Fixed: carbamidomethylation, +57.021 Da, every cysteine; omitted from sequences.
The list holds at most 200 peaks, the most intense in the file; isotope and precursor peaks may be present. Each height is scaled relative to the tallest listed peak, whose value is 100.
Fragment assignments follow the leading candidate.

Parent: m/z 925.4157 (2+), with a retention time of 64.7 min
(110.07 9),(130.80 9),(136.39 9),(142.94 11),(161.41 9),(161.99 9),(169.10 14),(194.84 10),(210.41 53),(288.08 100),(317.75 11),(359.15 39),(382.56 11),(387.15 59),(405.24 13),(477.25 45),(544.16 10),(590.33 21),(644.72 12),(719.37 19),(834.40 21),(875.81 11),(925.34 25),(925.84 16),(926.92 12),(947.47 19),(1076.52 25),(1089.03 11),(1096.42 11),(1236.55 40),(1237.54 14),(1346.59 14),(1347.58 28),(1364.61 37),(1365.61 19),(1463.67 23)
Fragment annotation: y4 (477.25) | y5 +I (590.33) | y6 +E (719.37) | y7 +D (834.40) | y8 +I (947.47) | y9 +E (1076.52) | y10 +C (1236.55) | y11 +Q (1364.61) | y12 +V (1463.67) | b3 +DGD (288.08) | b4 +V (387.15) | y11-H2O (1346.59) | y11-NH3 (1347.58) | a4 (359.15) | y11 13C (1365.61)
Top candidate: DGDVVQCEIDEIGCIK (99%)
Modified residues: only the fixed ones; Formula: C75H124N20O30S2; Monoisotopic mass: 1848.8234 Da; Protein match: Fumarylacetoacetate hydrolase domain-containing protein 2-like (LOC116302201, A0A6P8IKK9); Location: 267-282; Neutral mass: 1848.817 Da; Stretches of unproven order: D1-D3, G13-K16

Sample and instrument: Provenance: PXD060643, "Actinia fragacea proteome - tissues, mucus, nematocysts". Derived from Actinia fragacea. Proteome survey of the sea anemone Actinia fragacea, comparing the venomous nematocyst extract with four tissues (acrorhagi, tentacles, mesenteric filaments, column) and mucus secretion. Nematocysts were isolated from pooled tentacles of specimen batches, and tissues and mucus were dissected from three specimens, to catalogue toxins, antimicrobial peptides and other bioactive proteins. Sample details: extract: SDT buffer protein extract, trypsin digest. The sample was digested using trypsin. For these measurements the instrument was Q Exactive HF and fragmentation was done by HCD.